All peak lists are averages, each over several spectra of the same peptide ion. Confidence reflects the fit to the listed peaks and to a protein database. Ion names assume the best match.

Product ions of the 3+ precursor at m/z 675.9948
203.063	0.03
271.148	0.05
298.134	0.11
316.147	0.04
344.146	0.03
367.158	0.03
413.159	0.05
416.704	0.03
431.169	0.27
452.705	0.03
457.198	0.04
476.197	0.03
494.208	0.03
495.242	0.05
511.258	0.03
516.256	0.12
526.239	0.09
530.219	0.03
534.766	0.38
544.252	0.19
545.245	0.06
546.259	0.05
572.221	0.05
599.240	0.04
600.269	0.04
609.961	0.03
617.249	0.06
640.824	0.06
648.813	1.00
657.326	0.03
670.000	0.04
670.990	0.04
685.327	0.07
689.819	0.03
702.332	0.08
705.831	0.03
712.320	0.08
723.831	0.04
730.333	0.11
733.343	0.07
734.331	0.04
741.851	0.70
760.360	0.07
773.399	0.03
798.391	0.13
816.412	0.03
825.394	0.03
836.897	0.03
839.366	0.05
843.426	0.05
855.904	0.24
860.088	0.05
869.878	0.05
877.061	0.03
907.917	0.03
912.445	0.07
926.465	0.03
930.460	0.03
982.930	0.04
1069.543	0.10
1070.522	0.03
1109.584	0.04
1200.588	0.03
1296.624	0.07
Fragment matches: 657.326 [y6], 843.426 [y8], 534.766 [y10^2], 1296.624 [y12], 648.813 [y12^2], 741.851 [y13^2], 798.391 [y14^2], 855.904 [y15^2], 912.445 [y16^2], 203.063 [b2], 316.147 [b3], 431.169 [b4], 544.252 [b5], 730.333 [b6], 733.343 [y13-NH3^2], 298.134 [b3-H2O], 413.159 [b4-H2O], 526.239 [b5-H2O], 712.320 [b6-H2O], 516.256 [a5], 702.332 [a6]
First choice: DSIDLWPMPQSVSHGTQK - highly likely, 90%
Mods: none; Molecular formula: C88H136N24O29S; Calculated monoisotopic mass: 2024.9626 Da; Intensity explained: 69%; Cleavages seen: 8 of 17; Residues the ladder does not order: D1-S2, P7-M8, P9-Q10, S11-V12, S13-K18

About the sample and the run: The sample material stems from Zea mays. Fragmentation was done with CID.